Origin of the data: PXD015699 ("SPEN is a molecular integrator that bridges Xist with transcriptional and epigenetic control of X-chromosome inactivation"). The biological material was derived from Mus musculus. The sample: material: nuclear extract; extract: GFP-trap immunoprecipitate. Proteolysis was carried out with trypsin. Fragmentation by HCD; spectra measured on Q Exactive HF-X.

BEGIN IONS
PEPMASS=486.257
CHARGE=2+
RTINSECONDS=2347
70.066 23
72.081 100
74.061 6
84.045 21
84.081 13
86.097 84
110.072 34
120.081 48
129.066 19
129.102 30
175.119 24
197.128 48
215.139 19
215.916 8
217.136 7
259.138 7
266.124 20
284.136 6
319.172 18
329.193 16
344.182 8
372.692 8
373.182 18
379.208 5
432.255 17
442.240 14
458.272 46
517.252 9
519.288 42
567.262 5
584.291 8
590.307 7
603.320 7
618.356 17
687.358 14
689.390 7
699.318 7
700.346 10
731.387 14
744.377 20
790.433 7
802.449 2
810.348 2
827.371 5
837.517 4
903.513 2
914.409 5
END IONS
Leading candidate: AGVGPFNPGR (firm, 99%)
Modifications: none
Theoretical neutral mass: 970.4985 Da
Bond coverage: 6 of 9
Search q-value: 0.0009
Protein: Zinc finger MYM-type protein 2 (Zmym2, Q9CU65)
Residues: 254-263
Protein's organism: Mus musculus
Observed mass: 970.499 Da
Ion assignments:
70.066 → P immonium
72.081 → V immonium
120.081 → F immonium
129.066 → b2
175.119 → y1
329.193 → y3
344.182 → y6++
372.692 → y7++
590.307 → y5
687.358 → y6
744.377 → y7
Looks chimeric with: VAGKPVLTAVSGVTR, 3+, precursor 485.63. Ions: y4 432.255, y5 519.288, y6 618.356, y7 689.390, b9 837.517